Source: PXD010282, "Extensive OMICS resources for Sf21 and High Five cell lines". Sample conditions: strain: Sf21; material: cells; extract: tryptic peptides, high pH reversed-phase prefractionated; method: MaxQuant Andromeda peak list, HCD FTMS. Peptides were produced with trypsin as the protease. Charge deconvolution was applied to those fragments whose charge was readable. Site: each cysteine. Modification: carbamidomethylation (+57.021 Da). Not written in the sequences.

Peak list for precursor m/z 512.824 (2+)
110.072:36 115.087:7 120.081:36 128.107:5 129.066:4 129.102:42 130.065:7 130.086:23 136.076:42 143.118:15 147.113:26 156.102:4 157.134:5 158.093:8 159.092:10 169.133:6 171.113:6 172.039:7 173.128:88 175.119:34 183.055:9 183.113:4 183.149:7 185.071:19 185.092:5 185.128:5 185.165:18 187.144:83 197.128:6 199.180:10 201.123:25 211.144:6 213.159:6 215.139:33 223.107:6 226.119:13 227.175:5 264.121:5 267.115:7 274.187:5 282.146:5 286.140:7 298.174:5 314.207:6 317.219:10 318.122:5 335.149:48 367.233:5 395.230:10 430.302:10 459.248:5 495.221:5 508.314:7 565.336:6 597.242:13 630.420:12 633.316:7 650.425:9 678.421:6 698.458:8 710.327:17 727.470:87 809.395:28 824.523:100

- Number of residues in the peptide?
  10 residues.

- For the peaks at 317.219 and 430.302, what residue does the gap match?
  The difference is 113.083, which corresponds to leucine or isoleucine (L/I), residue mass 113.084.

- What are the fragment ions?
  147.11 y(1), 317.22 y(3), 430.30 y(4), 630.42 y(6), 727.47 y(7), 824.52 y(8), 201.12 b(2), 298.17 b(3), 395.23 b(4), 129.10 y(1)-H2O, 130.09 y(1)-NH3, 183.11 b(2)-H2O, 173.13 a(2), 367.23 a(4), 282.15 int PPS, 314.21 int SII, 508.31 int PPSII, 565.34 int PPSIIG

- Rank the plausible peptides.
  TVPPSIIGLK (99%)

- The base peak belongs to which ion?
  The peak at m/z 824.523 belongs to y(8), i.e. the last 8 residues (PPSIIGLK), charge 1+.